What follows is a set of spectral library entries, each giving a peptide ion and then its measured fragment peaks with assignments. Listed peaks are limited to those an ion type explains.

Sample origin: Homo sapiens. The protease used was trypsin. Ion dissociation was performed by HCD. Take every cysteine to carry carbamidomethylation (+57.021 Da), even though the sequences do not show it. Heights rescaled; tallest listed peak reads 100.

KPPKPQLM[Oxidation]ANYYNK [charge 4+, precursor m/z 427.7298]
129.103|91 (y1-H2O)
130.087|13 (y1-NH3)
136.076|100 (immonium Y)
147.113|21 (y1)
226.120|39 (internal PQ)
226.155|21 (b2)
244.130|21 (y2-NH3)
261.157|78 (y2)
294.146|10 (y4++)
323.210|10 (b3)
330.196|9 (b6-NH3++)
386.741|23 (b7-NH3++)
395.254|77 (b7++)
424.221|60 (y3)
468.772|39 (b8++)
504.293|24 (b9++)
561.313|14 (b10++)
587.285|41 (y4)
684.298|13 (y5-NH3)
How sure: 0.99